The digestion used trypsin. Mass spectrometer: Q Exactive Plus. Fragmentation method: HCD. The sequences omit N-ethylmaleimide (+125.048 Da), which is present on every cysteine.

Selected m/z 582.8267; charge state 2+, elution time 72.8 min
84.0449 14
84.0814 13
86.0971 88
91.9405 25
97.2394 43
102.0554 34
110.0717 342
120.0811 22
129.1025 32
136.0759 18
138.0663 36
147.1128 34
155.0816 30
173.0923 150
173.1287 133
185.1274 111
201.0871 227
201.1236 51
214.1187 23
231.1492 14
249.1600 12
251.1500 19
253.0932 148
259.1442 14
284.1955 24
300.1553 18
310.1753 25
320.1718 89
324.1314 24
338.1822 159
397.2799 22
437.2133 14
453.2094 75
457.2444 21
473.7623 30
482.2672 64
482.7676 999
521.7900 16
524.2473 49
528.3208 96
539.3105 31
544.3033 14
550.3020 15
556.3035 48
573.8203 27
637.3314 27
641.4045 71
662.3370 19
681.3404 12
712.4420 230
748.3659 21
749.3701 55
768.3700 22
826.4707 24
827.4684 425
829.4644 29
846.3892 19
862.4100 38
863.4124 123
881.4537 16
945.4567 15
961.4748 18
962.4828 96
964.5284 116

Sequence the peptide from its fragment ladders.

The uncharged mass of the precursor at m/z 582.8267 (2+) is 1163.639 Da.

For the y series, read from the C-terminus and start from water plus a proton (19.018):
y1 185.1274: +166.1096 = R(+10.01)
y2 284.1955: +99.0681 = V
y3 397.2799: +113.0844 = L/I
y4 528.3208: +131.0409 = M
y5 641.4045: +113.0837 = L/I
y6 712.4420: +71.0375 = A
y7 827.4684: +115.0264 = D
y8 964.5284: +137.0600 = H
End of the y ladder to MH+: 200.12 = a gap that could be L/I + S, or T + V

b series, N-terminal end first, starting from the mass of a proton (1.007):
b2 201.1236: +200.1163 = a gap that could be L/I + S, or T + V
b3 338.1822: +137.0586 = H
b4 453.2094: +115.0272 = D
b5 524.2473: +71.0379 = A
b6 637.3314: +113.0841 = L/I
b7 768.3700: +131.0386 = M
b8 881.4537: +113.0837 = L/I
Taking water and the last b ion from MH+ leaves 265.18 = unidentified residues

These singly charged ions give only part of the sequence: [200.1163 Da]HDALMLVR[Label:13C(6)15N(4)]. Read L as L or I.

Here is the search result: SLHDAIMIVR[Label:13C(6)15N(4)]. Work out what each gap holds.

200.1163: SL, 200.116 by calculation
Its calculated mass is 1163.636 Da, and the precursor gives 1163.639.

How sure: confident, 99%
Fragment ions: 86.0971 Imm-L/I, 110.0717 Imm-H, 173.1287 a2, 185.1274 y1, 201.1236 b2, 251.1500 int(LH), 253.0932 int(HD), 284.1955 y2, 300.1553 int(DAI), 320.1718 b3-H2O, 324.1314 int(HDA), 338.1822 b3, 397.2799 y3, 437.2133 int(LHDA), 453.2094 b4, 473.7623 y8-H2O(2+), 482.7676 y8(2+), 524.2473 b5, 528.3208 y4, 539.3105 y9(2+), 573.8203 precursor-H2O(2+), 637.3314 b6, 641.4045 y5, 712.4420 y6, 768.3700 b7, 827.4684 y7, 881.4537 b8, 964.5284 y8